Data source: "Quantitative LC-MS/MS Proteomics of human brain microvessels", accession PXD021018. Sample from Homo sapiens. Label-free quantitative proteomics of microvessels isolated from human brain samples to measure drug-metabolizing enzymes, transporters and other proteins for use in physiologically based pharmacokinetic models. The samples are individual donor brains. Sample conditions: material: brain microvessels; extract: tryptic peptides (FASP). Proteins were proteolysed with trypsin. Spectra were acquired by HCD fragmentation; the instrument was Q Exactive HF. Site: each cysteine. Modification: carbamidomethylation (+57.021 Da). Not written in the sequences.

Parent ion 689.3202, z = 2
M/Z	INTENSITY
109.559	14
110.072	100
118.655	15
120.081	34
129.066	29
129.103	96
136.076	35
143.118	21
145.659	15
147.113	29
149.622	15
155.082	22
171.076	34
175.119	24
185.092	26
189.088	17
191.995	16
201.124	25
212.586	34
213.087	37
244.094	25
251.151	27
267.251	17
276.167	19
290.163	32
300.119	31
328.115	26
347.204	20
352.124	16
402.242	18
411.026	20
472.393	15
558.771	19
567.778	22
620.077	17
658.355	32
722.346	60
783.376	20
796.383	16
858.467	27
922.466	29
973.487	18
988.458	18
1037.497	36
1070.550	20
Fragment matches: y1 +R = 175.119, y2 +T = 276.167, y3 +A = 347.204, y6 +EM[+15.9949]V = 722.346, y8 +SI = 922.466, y9 +D = 1037.497, y10++ +P = 567.778, b2 +GA = 129.066, b3 +D = 244.094, y6-CH4SO = 658.355, y8-CH4SO = 858.467, y10-CH4SO = 1070.550, y10-H2O++ = 558.771, int. PDS = 300.119, int. DPD = 328.115
Peptide call: GADPDSIEM[+15.9949]VATR (99%)
Bonds covered: 8 of 12
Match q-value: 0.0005